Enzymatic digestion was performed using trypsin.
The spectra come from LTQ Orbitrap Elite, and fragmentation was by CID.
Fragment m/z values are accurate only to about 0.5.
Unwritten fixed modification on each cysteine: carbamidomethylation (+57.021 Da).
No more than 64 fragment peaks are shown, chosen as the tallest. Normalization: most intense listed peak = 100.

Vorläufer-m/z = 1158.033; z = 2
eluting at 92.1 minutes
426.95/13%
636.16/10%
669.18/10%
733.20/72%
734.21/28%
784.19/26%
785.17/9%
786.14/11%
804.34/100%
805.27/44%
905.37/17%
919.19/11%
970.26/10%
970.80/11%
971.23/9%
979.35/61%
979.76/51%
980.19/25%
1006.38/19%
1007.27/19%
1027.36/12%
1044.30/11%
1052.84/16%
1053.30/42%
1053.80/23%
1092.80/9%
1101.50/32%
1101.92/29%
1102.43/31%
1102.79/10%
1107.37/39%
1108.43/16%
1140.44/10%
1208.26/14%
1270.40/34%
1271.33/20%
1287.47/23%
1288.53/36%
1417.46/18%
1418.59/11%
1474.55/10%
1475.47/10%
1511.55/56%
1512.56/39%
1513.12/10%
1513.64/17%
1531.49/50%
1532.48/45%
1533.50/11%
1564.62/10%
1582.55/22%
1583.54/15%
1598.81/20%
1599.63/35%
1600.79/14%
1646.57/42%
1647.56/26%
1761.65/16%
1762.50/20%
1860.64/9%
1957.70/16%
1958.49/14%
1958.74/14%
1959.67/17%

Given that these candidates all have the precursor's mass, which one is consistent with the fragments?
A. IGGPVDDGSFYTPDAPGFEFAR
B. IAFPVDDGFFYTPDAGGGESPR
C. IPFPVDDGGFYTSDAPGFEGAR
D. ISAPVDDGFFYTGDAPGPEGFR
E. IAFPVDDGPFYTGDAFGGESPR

Best fit: C
Counting the matched b and y ions gives 5 for A, 1 for B, 22 for C, 1 for D and 1 for E.

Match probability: 0.99
Fragment annotation: y_6 (636.16), b_6 (669.18), y_7 (733.20), y_7 13C (734.21), b_7 (784.19), b_7 13C (785.17), y_8 (804.34), y_8 13C (805.27), y_9 (919.19), y_19-H2O^2 (970.26), y_19^2 (979.35), y_10 (1006.38), b_10-H2O (1027.36), y_20^2 (1053.30), y_21^2 (1101.50), y_11 (1107.37), y_11 13C (1108.43), y_12 (1270.40), y_12 13C (1271.33), y_13 (1417.46), y_13 13C (1418.59), y_14 (1474.55), y_14 13C (1475.47), b_14 (1511.55), b_14 13C (1512.56), y_15 (1531.49), y_15 13C (1532.48), b_15-H2O (1564.62), b_15 (1582.55), b_15 13C (1583.54), y_16 (1646.57), y_16 13C (1647.56), y_17 (1761.65), y_17 13C (1762.50), y_18 (1860.64), y_19 (1957.70)